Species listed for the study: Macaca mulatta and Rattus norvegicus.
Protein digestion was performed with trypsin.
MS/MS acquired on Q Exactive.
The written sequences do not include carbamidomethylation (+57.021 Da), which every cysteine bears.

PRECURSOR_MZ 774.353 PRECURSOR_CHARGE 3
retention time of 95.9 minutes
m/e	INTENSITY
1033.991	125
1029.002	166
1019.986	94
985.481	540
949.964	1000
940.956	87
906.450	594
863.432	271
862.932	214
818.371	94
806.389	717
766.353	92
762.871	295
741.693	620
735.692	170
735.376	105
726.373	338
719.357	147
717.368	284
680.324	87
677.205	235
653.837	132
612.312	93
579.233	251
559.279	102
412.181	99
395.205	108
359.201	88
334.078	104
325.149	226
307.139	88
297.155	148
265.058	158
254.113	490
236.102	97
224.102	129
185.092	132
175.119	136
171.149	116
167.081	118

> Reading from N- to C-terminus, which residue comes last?
R (arginine).

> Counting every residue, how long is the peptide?
Length: 23 residues.

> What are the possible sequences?
S[+79.9663]PSASSLSSMSSVASSVSSRPSR
Assignment confidence: 85%
Competing matches: SPS[+79.9663]ASSLSSMSSVASSVSSRPSR, 15%
Too few site-determining ions to place the modification firmly.

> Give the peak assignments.
y1 at 175.12, y3 at 359.20, y13^2+ at 653.84, y14^2+ at 719.36, y15^2+ at 762.87, y16^2+ at 806.39, y17^2+ at 862.93, y18^2+ at 906.45, y19^2+ at 949.96, y20^2+ at 985.48, y21^2+ at 1029.00, b2 at 265.06, y19-H2O^2+ at 940.96, y21-H2O^2+ at 1019.99, b2-H3PO4 at 167.08, b3-H3PO4 at 254.11, b3-H2O at 334.08, b4-H3PO4 at 325.15, b5-H3PO4 at 412.18, p-H3PO4^3+ at 741.69, internal PS at 185.09, y17^2+ iso1 at 863.43